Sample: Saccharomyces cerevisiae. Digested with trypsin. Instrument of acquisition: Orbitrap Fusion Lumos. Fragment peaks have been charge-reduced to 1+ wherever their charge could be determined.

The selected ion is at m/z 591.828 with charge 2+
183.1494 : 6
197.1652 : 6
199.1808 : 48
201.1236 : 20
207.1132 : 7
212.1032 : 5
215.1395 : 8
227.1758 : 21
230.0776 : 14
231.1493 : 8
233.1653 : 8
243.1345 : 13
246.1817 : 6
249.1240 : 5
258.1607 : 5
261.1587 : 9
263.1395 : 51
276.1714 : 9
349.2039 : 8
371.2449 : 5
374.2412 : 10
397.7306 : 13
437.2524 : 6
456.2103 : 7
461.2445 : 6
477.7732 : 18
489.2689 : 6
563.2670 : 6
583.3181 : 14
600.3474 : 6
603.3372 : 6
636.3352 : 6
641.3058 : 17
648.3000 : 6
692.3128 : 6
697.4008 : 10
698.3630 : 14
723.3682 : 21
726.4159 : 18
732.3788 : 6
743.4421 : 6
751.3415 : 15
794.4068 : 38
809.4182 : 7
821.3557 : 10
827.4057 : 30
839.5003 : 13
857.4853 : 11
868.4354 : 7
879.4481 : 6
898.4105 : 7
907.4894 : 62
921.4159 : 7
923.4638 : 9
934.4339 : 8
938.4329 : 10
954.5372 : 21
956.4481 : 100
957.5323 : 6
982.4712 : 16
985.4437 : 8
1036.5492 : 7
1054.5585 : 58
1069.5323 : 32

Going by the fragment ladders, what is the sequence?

The precursor's neutral mass is 1181.641 Da, given m/z 591.828 and charge 2+.

y ladder, read from the C-terminal end, beginning with water plus a proton (19.018):
y(n) 374.2412: +355.2234 = unidentified residues
y(n) 489.2689: +115.0277 = D
y(n) 636.3352: +147.0663 = F
y(n) 723.3682: +87.0330 = S
y(n) 794.4068: +71.0386 = A
y(n) 907.4894: +113.0826 = L/I
y(n) 1054.5585: +147.0691 = F
MH+ minus the last y ion: 128.09 = K

From the N-terminus, the b series, with one proton (1.007) as its origin:
b2 276.1714: +275.1641 = tentatively F + K, order unknown
b(n) 809.4182: +533.2468 = unidentified residues
b(n) 923.4638: +114.0456 = N
b(n) 1036.5492: +113.0854 = L/I
Last b ion to MH+ minus water: 128.09 = K

Match = KFLASFDNLK, mass (calc.) = 1181.644 Da. Telling L from I takes more than these masses.

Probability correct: 99%
Interpreted peaks:
b2-H2O	258.1607
b2	276.1714
b3-H2O	371.2449
y3	374.2412
y4	489.2689
parent-NH3^2	583.3181
y5	636.3352
y6	723.3682
y7	794.4068
b7	809.4182
y8	907.4894
b8	923.4638
b9	1036.5492
y9	1054.5585